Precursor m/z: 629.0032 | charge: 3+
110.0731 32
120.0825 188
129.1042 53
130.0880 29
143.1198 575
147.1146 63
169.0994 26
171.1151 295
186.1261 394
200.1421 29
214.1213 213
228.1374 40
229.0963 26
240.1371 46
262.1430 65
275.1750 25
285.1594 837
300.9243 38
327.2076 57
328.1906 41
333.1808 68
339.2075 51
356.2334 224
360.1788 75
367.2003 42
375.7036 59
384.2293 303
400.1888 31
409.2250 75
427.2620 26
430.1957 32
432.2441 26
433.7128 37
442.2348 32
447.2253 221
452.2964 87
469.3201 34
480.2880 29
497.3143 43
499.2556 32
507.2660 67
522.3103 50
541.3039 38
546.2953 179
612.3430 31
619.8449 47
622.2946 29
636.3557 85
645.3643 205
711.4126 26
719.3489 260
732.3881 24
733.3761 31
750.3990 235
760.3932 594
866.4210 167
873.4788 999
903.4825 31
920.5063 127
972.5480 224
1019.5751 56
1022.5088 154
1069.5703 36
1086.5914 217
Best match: HTGILNNLGVFPDTMQK
Posterior probability: 99%
PTMs: none; Calculated monoisotopic mass: 1883.9564 Da; Precursor mass error: +16.6 ppm; Share of listed intensity explained: 23%; Cleavages seen: 12 of 16; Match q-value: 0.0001
Assigned peaks:
mz,ion
719.3489,y_6
750.3990,b_7
120.0825,F immonium
866.4210,y_7
1022.5088,y_9
920.5063,b_9
636.3557,b_6
409.2250,b_4
360.1788,y_6 2+
507.2660,y_4
147.1146,y_1
375.7036,b_7 2+
1019.5751,b_10
129.1042,y_1-H2O
522.3103,b_5
433.7128,y_7 2+
110.0731,H immonium
733.3761,b_7-NH3
903.4825,b_9-NH3
130.0880,y_1-NH3
622.2946,y_5
432.2441,b_8 2+
275.1750,y_2
732.3881,b_7-H2O
Likely co-fragmented peptide: GINVLDVVNADK (2+, m/z 628.85): b_2 171.1151, y_2 262.1430, b_3 285.1594, y_3 333.1808, b_4 384.2293, y_4 447.2253, b_5 497.3143, y_5 546.2953, b_6 612.3430, y_6 645.3643, b_7 711.4126, y_7 760.3932, y_8 873.4788, y_9 972.5480, y_10 1086.5914

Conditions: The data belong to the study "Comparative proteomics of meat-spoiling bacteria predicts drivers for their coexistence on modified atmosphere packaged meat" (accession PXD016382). Experimental condition: material: bacterial cells; medium: meat simulation medium; time: exponential growth phase. Cleaved with trypsin. The fragmentation method was HCD, and the measurements were made on Q Exactive HF-X.